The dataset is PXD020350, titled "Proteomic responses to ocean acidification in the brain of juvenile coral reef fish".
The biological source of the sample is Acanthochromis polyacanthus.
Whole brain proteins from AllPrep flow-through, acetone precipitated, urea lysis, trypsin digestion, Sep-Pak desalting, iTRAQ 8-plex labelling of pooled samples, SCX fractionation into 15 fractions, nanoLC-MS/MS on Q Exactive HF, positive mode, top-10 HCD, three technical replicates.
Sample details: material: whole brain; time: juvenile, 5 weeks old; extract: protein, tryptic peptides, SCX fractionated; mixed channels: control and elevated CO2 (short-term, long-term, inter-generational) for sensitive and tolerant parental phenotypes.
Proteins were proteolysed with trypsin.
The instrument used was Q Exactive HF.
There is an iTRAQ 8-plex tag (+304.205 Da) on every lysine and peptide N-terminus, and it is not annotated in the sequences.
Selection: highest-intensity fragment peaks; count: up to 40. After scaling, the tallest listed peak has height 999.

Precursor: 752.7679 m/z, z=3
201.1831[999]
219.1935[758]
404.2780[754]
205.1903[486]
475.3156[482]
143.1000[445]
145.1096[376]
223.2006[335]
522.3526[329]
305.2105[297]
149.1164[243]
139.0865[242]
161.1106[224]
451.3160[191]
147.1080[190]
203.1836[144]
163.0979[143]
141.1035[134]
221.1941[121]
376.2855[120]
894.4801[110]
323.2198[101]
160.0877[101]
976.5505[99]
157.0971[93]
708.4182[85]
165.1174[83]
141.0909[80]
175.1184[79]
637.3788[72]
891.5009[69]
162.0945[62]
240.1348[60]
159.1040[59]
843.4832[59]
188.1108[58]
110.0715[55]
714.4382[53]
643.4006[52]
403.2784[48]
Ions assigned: 451.32 y1 | 522.35 y2 | 637.38 y3 | 708.42 y4 | 894.48 y6 | 891.50 y12^2 | 404.28 b1 | 475.32 b2 | 643.40 b4 | 714.44 b5 | 843.48 b6 | 376.29 a1 | 240.13 int APA | 305.21 intact tag
Best hit: VAPAAESKGEADAK [99%]
Explained intensity: 32% | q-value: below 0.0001 | Protein: Brain abundant membrane attached signal protein 1 (A0A3Q1H150) | Position in protein: 129-142 | Protein's organism: Acanthochromis polyacanthus | Neutral mass: 2255.282 Da | Order not shown by the fragments: P3-A4, S7-K8, G9-E10